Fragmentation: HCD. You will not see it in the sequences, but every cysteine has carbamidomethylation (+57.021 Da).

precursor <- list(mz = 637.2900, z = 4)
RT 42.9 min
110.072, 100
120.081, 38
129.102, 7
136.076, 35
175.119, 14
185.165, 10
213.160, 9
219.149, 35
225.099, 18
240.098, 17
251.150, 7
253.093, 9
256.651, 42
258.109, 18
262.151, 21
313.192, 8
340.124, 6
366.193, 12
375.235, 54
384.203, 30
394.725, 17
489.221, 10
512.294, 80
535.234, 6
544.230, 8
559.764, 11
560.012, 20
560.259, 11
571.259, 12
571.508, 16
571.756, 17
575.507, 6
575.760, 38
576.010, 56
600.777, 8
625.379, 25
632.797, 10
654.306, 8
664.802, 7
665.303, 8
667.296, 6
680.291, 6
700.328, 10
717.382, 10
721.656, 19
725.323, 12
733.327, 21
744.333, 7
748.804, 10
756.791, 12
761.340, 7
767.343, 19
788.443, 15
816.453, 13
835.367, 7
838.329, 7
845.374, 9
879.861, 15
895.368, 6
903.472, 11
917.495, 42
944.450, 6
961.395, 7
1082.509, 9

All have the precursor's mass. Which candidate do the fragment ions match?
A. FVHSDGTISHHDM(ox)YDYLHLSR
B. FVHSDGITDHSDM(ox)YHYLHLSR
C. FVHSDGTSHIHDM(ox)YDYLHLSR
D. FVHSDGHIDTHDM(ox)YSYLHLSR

FVHSDGTISHHDM(ox)YDYLHLSR (A). Totals of matched b and y ions: 23 for A, 16 for B, 21 for C and 15 for D.

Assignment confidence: 90%
Peaks accounted for:
175.119: y(1)+ +R
262.151: y(2)+ +S
375.235: y(3)+ +L
512.294: y(4)+ +H
256.651: y(4)++
625.379: y(5)+ +L
313.192: y(5)++
788.443: y(6)+ +Y
394.725: y(6)++
903.472: y(7)+ +D
664.802: y(10)++ +DM(ox)Y
733.327: y(11)++ +H
489.221: y(11)+++
845.374: y(13)++ +SH
654.306: y(16)+++ +GTI
721.656: y(18)+++ +SD
767.343: y(19)+++ +H
575.760: y(19)++++
384.203: b(3)+ +FVH
744.333: b(7)+
944.450: b(9)+ +IS
667.296: b(12)++ +HHD
879.861: b(15)++ +M(ox)YD
961.395: b(16)++ +Y
366.193: b(3)-H2O+
600.777: b(11)-H2O++
219.149: a(2)+
632.797: prec-H2O++++
225.099: int(HS)
251.150: int(LH)
253.093: int(HD)
340.124: int(HSD)
110.072: Imm-H
120.081: Imm-F
136.076: Imm-Y
576.010: y(19)++++ isotope
665.303: y(10)++ isotope